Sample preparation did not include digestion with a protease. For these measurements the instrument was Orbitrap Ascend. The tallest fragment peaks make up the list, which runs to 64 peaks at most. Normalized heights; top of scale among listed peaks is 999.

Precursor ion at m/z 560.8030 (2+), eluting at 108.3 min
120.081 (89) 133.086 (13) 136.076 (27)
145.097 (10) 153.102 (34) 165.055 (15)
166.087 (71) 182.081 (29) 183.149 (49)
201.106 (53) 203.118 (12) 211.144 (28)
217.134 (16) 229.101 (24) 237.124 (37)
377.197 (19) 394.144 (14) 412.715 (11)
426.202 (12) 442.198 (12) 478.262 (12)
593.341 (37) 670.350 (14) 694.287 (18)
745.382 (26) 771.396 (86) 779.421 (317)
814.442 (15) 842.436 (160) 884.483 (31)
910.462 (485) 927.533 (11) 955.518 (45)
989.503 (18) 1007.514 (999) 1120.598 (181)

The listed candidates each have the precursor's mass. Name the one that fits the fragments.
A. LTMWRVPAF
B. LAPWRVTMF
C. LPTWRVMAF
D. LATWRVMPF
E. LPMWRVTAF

It's E: LPMWRVTAF. Matched b and y ions per candidate: 6 for A, 4 for B, 8 for C, 4 for D and 10 for E.

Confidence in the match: 99%
Assigned peaks:
120.081 → imm. F
166.087 → y1
183.149 → a2
201.106 → PM-CO internal
211.144 → b2
229.101 → PM internal
237.124 → y2
478.262 → b8^2
593.341 → y5
670.350 → PMWRV internal
771.396 → PMWRVT internal
779.421 → y6
884.483 → b7
910.462 → y7
955.518 → b8
989.503 → y8-H2O
1007.514 → y8
1120.598 → precursor